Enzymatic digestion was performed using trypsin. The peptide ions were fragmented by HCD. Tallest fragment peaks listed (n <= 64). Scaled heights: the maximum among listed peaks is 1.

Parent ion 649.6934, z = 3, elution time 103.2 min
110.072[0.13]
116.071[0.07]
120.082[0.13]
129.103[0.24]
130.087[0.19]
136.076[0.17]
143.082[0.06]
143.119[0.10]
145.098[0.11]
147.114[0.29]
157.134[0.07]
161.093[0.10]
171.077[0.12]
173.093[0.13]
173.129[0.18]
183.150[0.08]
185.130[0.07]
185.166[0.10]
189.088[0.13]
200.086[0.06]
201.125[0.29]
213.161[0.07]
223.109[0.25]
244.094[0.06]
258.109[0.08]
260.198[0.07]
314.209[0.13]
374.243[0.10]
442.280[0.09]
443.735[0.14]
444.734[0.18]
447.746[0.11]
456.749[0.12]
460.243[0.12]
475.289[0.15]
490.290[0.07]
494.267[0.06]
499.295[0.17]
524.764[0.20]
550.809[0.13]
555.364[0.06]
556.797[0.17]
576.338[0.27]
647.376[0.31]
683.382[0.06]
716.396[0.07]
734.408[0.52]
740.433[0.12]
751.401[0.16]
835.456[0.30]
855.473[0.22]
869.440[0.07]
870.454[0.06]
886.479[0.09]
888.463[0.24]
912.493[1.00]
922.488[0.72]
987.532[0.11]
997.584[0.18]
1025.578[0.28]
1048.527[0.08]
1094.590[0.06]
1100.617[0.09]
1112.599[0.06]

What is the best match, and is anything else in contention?
- ATLRIGQDGISTSATTNLK - high

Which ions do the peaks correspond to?
129.103 (y1-H2O), 130.087 (y1-NH3), 145.098 (a2), 147.114 (y1), 161.093 (int. ST-CO), 171.077 (int. ST-H2O), 173.093 (b2), 173.129 (int. IS-CO), 189.088 (int. ST), 201.125 (int. IS), 244.094 (int. QD), 260.198 (y2), 374.243 (y3), 442.280 (b4), 447.746 (b9-H2O(2+)), 456.749 (b9(2+)), 475.289 (y4), 555.364 (b5), 576.338 (y5), 647.376 (y6), 716.396 (y7-H2O), 734.408 (y7), 835.456 (y8), 855.473 (b8), 912.493 (b9), 922.488 (y9), 997.584 (a10), 1025.578 (b10)